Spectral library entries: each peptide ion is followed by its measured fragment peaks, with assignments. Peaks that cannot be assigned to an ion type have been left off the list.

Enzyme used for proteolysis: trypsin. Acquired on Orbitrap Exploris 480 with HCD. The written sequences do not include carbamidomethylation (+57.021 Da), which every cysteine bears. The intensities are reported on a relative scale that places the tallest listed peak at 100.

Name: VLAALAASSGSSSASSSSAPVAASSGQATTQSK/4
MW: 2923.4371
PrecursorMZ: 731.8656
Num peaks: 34
157.061 17 internal SS-H2O
169.133 57 internal PV-CO
175.071 17 internal SS
185.129 15 internal LA
185.165 91 a2
197.128 46 internal PV
213.160 99 b2
234.144 27 y2
256.165 36 internal LAA
268.165 49 internal APV
284.196 65 b3
327.202 20 internal AALA
327.238 16 a4
339.202 26 internal APVA
355.234 68 b4
369.249 20 internal LAAL
426.235 14 internal PVAAS
440.324 18 a5
463.251 45 y4
468.317 45 b5
539.356 50 b6
564.299 61 y5
610.392 33 b7
635.335 73 y6
657.835 16 y14-H2O++
666.842 72 y14++
697.424 20 b8
763.398 24 y7
820.416 83 y8
907.447 87 y9
994.479 100 y10
1065.517 62 y11
1136.554 81 y12
1332.675 63 y14
Confidence in the match: almost certain

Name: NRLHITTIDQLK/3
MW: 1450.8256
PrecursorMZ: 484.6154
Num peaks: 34
129.102 20 y1-H2O
130.086 13 y1-NH3
147.113 20 y1
187.144 7 internal IT-CO
215.139 8 internal IT
244.093 6 internal DQ
260.196 7 y2
261.151 35 b4++
271.151 8 b2
317.693 6 b5++
330.167 4 internal TID
357.177 6 internal IDQ
359.211 11 y6++
368.216 14 b6++
370.246 5 y3-H2O
371.228 7 y3-NH3
384.235 10 b3
388.256 6 y3
400.729 8 y7-H2O++
409.734 12 y7++
418.739 8 b7++
431.215 4 internal TTID
458.225 5 internal TIDQ
478.610 6 precursor-H2O+++
493.299 8 a4
503.282 15 y4
521.294 100 b4
532.795 20 b9++
606.384 5 a5
616.367 12 y5
634.377 12 b5
717.414 25 y6
818.462 36 y7
1064.581 8 b9
Confidence in the match: almost certain